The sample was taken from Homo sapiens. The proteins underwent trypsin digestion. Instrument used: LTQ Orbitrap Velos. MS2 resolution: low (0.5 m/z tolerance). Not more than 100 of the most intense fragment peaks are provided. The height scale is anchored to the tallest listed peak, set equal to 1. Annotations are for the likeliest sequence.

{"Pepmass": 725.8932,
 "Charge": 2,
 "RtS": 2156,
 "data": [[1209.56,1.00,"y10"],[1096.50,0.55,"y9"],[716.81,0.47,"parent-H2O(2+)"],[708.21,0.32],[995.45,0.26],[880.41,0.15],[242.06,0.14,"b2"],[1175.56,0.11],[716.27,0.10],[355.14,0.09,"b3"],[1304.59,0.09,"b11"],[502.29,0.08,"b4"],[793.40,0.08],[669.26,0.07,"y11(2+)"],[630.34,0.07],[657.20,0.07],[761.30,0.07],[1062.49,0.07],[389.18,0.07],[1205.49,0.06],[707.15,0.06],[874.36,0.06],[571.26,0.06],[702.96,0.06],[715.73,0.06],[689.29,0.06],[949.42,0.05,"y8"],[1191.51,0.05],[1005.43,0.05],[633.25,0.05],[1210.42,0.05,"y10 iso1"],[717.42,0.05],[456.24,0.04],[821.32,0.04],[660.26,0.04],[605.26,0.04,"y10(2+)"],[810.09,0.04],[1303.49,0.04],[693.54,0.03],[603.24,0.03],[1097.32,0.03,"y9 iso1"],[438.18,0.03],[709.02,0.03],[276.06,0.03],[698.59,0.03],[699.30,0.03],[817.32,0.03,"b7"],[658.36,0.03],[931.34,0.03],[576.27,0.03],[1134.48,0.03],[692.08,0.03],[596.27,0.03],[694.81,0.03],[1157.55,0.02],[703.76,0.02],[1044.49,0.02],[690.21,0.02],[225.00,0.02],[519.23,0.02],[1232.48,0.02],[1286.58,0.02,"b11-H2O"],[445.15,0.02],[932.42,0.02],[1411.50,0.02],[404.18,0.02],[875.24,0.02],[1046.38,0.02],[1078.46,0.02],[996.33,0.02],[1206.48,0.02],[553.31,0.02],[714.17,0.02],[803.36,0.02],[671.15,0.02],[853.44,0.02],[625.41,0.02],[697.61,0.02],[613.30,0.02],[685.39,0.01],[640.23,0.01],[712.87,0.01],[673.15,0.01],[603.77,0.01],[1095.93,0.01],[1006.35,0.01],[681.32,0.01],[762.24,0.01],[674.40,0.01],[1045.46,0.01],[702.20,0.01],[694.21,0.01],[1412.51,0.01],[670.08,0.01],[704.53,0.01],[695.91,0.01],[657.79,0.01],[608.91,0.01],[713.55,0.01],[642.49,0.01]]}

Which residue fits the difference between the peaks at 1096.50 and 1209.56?
A gap of 113.06 fits leucine or isoleucine (L/I), residue mass 113.08.

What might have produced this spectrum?
LKIFAM[+15.9949]PMQDIK
ID confidence: 0.85
Next best: LKIFAMPM[+15.9949]QDIK, probability 0.15